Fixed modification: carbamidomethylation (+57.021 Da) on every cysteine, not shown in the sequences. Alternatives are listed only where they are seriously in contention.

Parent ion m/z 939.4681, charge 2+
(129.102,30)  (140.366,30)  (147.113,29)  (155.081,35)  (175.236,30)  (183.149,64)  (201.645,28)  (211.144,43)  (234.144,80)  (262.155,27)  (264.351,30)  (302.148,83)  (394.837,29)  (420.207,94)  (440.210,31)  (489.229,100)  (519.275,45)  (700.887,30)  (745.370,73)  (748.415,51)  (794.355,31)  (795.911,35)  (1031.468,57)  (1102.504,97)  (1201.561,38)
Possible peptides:
* GPFVYLVAGDNPEVN[Deamidated]ASK (probable)
Mods: deamidation on N15; Chemical formula: C85H128N20O28; Theoretical neutral mass: 1876.9207 Da; Matched intensity: 57%; Backbone bonds with an ion: 10 of 17; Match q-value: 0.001; Species: Flavobacterium johnsoniae; Order taken from the database: G1-P2, V4-L6, G9-N11, P12-E13, N15-A16
Interpreted peaks: y1-H2O+ (129.102), y1+ (147.113), b2+ (155.081), y2+ (234.144), b3+ (302.148), y4+ (420.207), internal-NPEV (440.210), y5+ (519.275), y7+ (745.370), y10+ (1031.468), y11+ (1102.504), y12+ (1201.561)

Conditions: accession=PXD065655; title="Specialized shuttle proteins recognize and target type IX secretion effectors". The biological material was derived from Flavobacterium johnsoniae. Experimental condition: strain: CJ1827 (streptomycin-resistant derivative of ATCC 17061); material: cell lysate; medium: Casitone Yeast Extract (CYE); extract: anti-GFP co-immunoprecipitation after DSSO cross-linking. Proteolysis: trypsin. Tandem mass spectra were obtained on Q Exactive Plus. Fragments with a clear isotope pattern were recalculated as singly charged ions.